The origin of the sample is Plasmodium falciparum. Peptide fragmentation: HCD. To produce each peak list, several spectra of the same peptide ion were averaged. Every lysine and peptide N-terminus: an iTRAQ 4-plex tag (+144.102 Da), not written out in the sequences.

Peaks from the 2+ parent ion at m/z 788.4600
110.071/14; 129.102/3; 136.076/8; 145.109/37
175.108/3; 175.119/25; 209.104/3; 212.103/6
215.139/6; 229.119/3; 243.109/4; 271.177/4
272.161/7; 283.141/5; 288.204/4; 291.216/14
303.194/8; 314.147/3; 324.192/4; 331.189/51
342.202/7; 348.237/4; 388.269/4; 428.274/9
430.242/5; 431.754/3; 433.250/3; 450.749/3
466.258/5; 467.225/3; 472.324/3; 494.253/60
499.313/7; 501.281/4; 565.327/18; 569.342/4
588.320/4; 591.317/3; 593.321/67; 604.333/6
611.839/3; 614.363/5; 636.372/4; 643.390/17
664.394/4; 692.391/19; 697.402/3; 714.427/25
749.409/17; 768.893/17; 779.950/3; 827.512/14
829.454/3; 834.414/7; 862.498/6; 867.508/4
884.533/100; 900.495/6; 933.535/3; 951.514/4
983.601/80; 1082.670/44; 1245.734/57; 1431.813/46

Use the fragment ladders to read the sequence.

The precursor m/z of 788.4600 at charge 2+ translates to a neutral mass of 1574.905 Da.

y series, read from the C-terminus, starting from water plus a proton (19.018):
y1 175.119: +156.101 = R
y2 288.204: +113.085 = L/I
y4 472.324: +184.120 = a gap (could be A + L/I, in either order)
y6 643.390: +171.066 = a gap (could be G + N, in either order)
y7 714.427: +71.037 = A
y8 827.512: +113.085 = L/I
y9 884.533: +57.021 = G
y10 983.601: +99.068 = V
y11 1082.670: +99.069 = V
y12 1245.734: +163.064 = Y
Whole peptide (MH+) minus the last y ion: 330.18 = W with the terminal +144.10

We read the b series from the N-terminus, starting from a proton (1.007):
b1 331.189: +330.182 = W with the terminal +144.10
b2 494.253: +163.064 = Y
b3 593.321: +99.068 = V
b4 692.391: +99.070 = V
b5 749.409: +57.018 = G
b6 862.498: +113.089 = L/I
b7 933.535: +71.037 = A

Sequence with mass gaps: WYVVGLA{171.066}{184.120}LR. Mass does not tell L from I, so L stands for either.

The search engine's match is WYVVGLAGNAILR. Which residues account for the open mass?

171.066 = GN (calculated 171.064)
184.120 = AI (calculated 184.121)
Its calculated mass is 1574.905 Da, and the precursor gives 1574.905.

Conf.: 99%
Ion assignments: 175.119 -> y_1+ | 288.204 -> y_2+ | 472.324 -> y_4+ | 643.390 -> y_6+ | 714.427 -> y_7+ | 827.512 -> y_8+ | 884.533 -> y_9+ | 983.601 -> y_10+ | 1082.670 -> y_11+ | 1245.734 -> y_12+ | 331.189 -> b_1+ | 494.253 -> b_2+ | 593.321 -> b_3+ | 692.391 -> b_4+ | 749.409 -> b_5+ | 862.498 -> b_6+ | 933.535 -> b_7+ | 271.177 -> y_2-NH3+ | 569.342 -> y_5-NH3+ | 697.402 -> y_7-NH3+ | 867.508 -> y_9-NH3+ | 303.194 -> a_1+ | 466.258 -> a_2+ | 565.327 -> a_3+ | 664.394 -> a_4+ | 779.950 -> parent-NH3++ | 243.109 -> int(AGN) | 314.147 -> int(AGNA) | 136.076 -> imm Y | 145.109 -> intact tag